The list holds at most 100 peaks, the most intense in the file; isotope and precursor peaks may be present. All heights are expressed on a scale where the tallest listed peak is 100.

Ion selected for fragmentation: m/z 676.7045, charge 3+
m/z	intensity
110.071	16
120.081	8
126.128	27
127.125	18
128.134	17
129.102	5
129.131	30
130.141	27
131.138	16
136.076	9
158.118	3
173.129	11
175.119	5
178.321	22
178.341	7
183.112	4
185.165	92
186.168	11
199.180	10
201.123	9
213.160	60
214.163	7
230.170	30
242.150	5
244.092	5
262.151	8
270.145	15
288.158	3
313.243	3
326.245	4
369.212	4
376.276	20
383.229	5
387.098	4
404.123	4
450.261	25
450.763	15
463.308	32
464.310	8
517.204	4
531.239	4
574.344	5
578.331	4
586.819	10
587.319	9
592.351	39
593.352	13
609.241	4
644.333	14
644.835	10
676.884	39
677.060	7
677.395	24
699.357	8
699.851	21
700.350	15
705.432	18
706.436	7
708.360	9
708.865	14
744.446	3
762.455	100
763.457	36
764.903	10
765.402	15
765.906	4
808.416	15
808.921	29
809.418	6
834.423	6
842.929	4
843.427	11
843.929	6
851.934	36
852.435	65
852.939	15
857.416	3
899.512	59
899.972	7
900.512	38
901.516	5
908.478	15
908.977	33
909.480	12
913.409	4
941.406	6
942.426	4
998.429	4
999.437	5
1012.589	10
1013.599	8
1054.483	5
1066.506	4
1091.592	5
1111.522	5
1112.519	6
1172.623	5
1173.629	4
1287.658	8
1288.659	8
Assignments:
- 376.28: y1
- 463.31: y2
- 592.35: y3
- 705.43: y4
- 762.46: y5
- 899.51: y6
- 450.26: y6^2
- 1012.59: y7
- 1172.62: y8
- 586.82: y8^2
- 1287.66: y9
- 644.33: y9^2
- 708.36: y10^2
- 764.90: y11^2
- 808.42: y12^2
- 851.93: y13^2
- 908.48: y14^2
- 213.16: b2
- 326.25: b3
- 574.34: y3-H2O
- 744.45: y5-H2O
- 699.36: y10-H2O^2
- 699.85: y10-NH3^2
- 842.93: y13-H2O^2
- 843.43: y13-NH3^2
- 899.97: y14-NH3^2
- 185.17: a2
- 173.13: int IS-CO
- 183.11: int IS-H2O
- 201.12: int IS
- 242.15: int LQ
- 244.09: int QD
- 270.15: int ISS-H2O
- 288.16: int ISS
- 404.12: int QDC[Carbamidomethyl]
- 110.07: immonium H
- 230.17: cleaved tag
- 126.13: reporter
- 127.13: reporter
- 128.13: reporter
- 129.13: reporter
- 130.14: reporter
- 131.14: reporter
- 186.17: a2+i
- 214.16: b2+i
- 450.76: y6^2+i
- 464.31: y2+i
- 587.32: y8^2+i
- 593.35: y3+i
- 644.84: y9^2+i
- 700.35: y10-NH3^2+i
- 706.44: y4+i
- 708.87: y10^2+i
- 763.46: y5+i
- 765.40: y11^2+i
- 765.91: y11^2+2i
- 808.92: y12^2+i
- 809.42: y12^2+2i
- 843.93: y13-NH3^2+i
- 852.44: y13^2+i
- 852.94: y13^2+2i
- 900.51: y6+i
- 901.52: y6+2i
- 1013.60: y7+i
- 1173.63: y8+i
- 1288.66: y9+i
Rank 1: VLISSLQDC[Carbamidomethyl]LHGIESK[TMT6plex], high
Modifications: carbamidomethylation on C9 and a TMT 6/10/11-plex tag on K16
Error: -0.4 ppm
Bonds covered: 14 of 15
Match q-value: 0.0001
Protein match: Cleavage and polyadenylation specificity factor subunit 6 (CPSF6, Q16630)
Location: 468-483
Species: Homo sapiens
Neutral mass: 2027.092 Da
Stretches of unproven order: V1-L2

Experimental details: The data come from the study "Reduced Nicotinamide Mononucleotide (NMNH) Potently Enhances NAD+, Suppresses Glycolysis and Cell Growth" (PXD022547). The sample comes from Homo sapiens. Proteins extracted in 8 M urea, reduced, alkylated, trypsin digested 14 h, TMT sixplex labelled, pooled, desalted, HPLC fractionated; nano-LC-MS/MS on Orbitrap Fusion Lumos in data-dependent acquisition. Sample conditions: material: cultured cells. Proteolysis: trypsin. Peptides were fragmented with HCD and the spectra were recorded on Orbitrap Fusion Lumos.